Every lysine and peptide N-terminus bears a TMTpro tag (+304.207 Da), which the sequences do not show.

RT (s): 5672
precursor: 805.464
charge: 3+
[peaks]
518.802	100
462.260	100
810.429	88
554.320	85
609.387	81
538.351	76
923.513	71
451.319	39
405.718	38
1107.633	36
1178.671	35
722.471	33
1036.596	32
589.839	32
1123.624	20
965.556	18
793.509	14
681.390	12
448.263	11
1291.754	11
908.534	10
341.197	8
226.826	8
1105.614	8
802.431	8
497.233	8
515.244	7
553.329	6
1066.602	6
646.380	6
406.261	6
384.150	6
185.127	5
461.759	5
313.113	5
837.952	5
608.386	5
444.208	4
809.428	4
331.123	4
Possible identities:
1. TFQEILAALGTGDALASK (confident, 99%)
Formula: C96[13C]14H182N22[15N]4O33
Cleavages seen: 17 of 17
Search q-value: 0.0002
Observed mass: 2413.370 Da
Marked peaks: 451.319 y1 | 538.351 y2 | 609.387 y3 | 722.471 y4 | 793.509 y5 | 908.534 y6 | 965.556 y7 | 1066.602 y8 | 1123.624 y9 | 406.261 b1 | 553.329 b2 | 681.390 b3 | 810.429 b4 | 923.513 b5 | 1036.596 b6 | 1107.633 b7 | 1178.671 b8 | 1291.754 b9 | 1105.614 y9-H2O | 185.127 int(LA) | 331.123 int(GTGD)

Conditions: The digest was prepared with trypsin. Instrument: Orbitrap Fusion Lumos.